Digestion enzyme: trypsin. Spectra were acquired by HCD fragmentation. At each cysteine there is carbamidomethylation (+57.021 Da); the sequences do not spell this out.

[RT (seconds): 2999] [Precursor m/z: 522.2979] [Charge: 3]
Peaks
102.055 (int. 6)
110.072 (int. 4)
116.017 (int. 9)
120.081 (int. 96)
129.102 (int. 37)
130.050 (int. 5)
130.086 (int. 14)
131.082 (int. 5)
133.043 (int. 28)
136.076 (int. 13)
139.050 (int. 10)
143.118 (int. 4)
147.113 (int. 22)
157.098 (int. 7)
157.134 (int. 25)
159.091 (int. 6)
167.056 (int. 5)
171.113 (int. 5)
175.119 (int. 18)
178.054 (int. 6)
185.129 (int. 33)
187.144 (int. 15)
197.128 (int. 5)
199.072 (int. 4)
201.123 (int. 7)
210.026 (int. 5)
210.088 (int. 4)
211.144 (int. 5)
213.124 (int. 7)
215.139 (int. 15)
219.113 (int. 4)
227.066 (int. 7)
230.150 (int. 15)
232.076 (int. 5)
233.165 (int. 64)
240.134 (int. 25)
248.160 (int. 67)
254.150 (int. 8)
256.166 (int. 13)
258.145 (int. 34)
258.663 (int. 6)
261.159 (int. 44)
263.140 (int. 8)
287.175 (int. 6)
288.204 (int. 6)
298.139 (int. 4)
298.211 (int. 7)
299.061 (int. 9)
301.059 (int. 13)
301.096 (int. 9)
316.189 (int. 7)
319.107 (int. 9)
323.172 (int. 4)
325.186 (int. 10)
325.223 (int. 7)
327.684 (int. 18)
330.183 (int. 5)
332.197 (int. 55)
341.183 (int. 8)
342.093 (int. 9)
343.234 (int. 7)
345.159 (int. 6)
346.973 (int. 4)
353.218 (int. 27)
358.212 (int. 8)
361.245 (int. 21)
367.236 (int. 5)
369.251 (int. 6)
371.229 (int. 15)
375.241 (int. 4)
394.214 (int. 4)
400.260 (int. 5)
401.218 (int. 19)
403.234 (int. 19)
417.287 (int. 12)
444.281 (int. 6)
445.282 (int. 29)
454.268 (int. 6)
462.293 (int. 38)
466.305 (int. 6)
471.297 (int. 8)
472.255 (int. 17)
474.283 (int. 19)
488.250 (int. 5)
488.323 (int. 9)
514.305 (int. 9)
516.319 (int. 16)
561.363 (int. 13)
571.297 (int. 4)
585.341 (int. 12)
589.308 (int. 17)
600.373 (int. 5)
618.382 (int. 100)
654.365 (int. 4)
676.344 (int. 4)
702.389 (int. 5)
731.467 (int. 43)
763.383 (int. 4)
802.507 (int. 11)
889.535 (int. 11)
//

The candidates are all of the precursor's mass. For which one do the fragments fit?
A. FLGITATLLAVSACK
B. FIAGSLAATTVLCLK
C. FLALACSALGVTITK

Choice C (FLALACSALGVTITK).

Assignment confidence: almost certain
Annotation: y6 at 618.38, immonium F at 120.08, y2 at 248.16, a2 at 233.17, b3 at 332.20, b2 at 261.16, y7 at 731.47, y4 at 462.29, y1-H2O at 129.10, int GVT at 258.15, int LA at 185.13, b4 at 445.28, immonium C(cam) at 133.04, int LA-CO at 157.13, int GVT-H2O at 240.13, y1 at 147.11, y3 at 361.25, b5 at 516.32, int TI-CO at 187.14, int TI at 215.14, y2-H2O at 230.15, int LGVT at 371.23, y1-NH3 at 130.09, int ALA at 256.17, y5 at 561.36, a4 at 417.29, y8 at 802.51, y9 at 889.54, int ACS-H2O at 301.10, int ACS at 319.11, a5 at 488.32, int LAL at 298.21, int TIT at 316.19, y3-H2O at 343.23, int VT at 201.12, int GV at 157.10, int LALA at 369.25, y4-H2O at 444.28, int LAC at 345.16, int AC at 232.08, y6-H2O at 600.37, int LG at 171.11, int TI-H2O at 197.13, int LG-CO at 143.12, b6 at 676.34, b7 at 763.38